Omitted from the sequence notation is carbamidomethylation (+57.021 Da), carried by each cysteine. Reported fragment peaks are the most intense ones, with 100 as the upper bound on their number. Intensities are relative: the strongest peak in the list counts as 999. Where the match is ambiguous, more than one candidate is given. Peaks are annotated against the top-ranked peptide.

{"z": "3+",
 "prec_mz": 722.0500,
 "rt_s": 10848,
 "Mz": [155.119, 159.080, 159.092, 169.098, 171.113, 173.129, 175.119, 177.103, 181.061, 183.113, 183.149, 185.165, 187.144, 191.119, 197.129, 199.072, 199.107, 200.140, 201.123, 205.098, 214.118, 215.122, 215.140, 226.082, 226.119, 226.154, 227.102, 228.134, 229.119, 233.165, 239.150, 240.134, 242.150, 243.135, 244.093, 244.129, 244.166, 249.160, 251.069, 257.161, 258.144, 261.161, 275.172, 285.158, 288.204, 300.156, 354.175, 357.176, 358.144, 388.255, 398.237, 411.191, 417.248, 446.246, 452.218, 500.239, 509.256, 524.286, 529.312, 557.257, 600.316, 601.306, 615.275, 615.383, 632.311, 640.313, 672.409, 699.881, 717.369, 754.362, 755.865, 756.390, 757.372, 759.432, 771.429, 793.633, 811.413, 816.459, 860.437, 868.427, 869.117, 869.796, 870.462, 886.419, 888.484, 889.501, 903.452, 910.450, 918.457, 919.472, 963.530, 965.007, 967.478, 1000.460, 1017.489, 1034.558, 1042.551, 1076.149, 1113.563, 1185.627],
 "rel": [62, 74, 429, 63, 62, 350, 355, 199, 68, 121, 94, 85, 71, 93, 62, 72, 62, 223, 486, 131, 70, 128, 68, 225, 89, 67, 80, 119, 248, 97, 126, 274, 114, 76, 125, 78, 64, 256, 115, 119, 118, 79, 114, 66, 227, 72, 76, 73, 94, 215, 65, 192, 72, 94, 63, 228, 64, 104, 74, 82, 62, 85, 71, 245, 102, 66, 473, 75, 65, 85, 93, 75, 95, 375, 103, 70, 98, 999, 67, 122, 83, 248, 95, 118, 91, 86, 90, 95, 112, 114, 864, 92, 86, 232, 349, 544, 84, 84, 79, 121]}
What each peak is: 159.092 (W immonium), 171.113 (int GL), 173.129 (int SI-28), 177.103 (int FG-28), 183.113 (int SI-18), 200.140 (int NI-28), 201.123 (int SI), 205.098 (int FG), 215.140 (int IE-28), 226.082 (int EN-18), 228.134 (int NI), 239.150 (b2-18), 240.134 (b2-17), 242.150 (int LQ), 243.135 (int IE), 244.093 (int EN), 257.161 (b2), 258.144 (y2-17), 275.172 (y2), 285.158 (int GGGL), 357.176 (int IEN), 388.255 (y3), 452.218 (b7^2), 500.239 (b8-18^2), 557.257 (b4-17), 601.306 (b10^2), 615.383 (y6), 672.409 (y7), 756.390 (b6-18), 757.372 (b6-17), 759.432 (y8), 816.459 (y9), 886.419 (b7-17), 903.452 (b7), 963.530 (y10), 1000.460 (b8-17), 1017.489 (b8), 1034.558 (y11)
Putative IDs: {"QKMWSIENIAFGSGGGLLQK": 0.99}
Mods: none
Monoisotopic mass: 2163.1147 Da
Error: +6.2 ppm
Protein: Nicotinamide phosphoribosyltransferase (NAMPT, P43490)
Position in protein: 370-389
Neutral mass: 2163.128 Da
Order taken from the database: Q1-K2, M3-E7, G15-L17, Q19-K20

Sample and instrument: The sample derives from Homo sapiens. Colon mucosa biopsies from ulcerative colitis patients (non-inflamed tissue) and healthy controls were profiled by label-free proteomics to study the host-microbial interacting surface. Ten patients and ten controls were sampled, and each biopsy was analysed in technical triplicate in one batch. Sample conditions: material: colon mucosa biopsy (sigmoid); clinical group: ulcerative colitis (non-inflamed tissue); method: nanoLC C18, Q Exactive Plus, positive DDA, label-free. Protease: trypsin. Peptides were fragmented with HCD.